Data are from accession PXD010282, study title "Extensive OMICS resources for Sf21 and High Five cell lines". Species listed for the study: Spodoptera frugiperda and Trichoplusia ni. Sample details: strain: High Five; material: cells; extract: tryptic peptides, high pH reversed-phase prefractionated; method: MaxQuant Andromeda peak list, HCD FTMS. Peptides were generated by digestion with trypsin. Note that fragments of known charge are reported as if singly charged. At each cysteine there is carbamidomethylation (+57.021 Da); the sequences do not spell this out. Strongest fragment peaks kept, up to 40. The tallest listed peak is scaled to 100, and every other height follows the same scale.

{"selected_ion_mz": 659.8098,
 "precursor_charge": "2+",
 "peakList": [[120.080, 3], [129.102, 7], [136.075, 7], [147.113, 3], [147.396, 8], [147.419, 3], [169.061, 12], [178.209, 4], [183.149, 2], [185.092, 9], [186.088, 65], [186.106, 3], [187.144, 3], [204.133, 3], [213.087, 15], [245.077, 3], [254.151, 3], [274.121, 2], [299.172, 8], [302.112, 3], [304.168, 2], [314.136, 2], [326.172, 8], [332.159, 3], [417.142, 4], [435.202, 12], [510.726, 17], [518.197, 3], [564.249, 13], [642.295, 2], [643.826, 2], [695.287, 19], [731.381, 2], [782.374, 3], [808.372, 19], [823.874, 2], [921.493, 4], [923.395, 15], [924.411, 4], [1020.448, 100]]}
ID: ANLPDIMECAGK (0.99)
PTMs: only the fixed ones
Molecular formula: C54H91N15O19S2
Explained intensity: 80%
Backbone bonds with an ion: 9 of 11
Neutral mass: 1317.605 Da
Stretches of unproven order: A1-N2, C9-A10
Interpreted peaks:
* 147.113 = y1
* 204.133 = y2
* 435.202 = y4
* 564.249 = y5
* 695.287 = y6
* 808.372 = y7
* 923.395 = y8
* 1020.448 = y9
* 510.726 = y9^2+
* 186.088 = b2
* 299.172 = b3
* 129.102 = y1-H2O
* 169.061 = b2-NH3
* 185.092 = int(PD-CO)
* 213.087 = int(PD)
* 326.172 = int(LPD)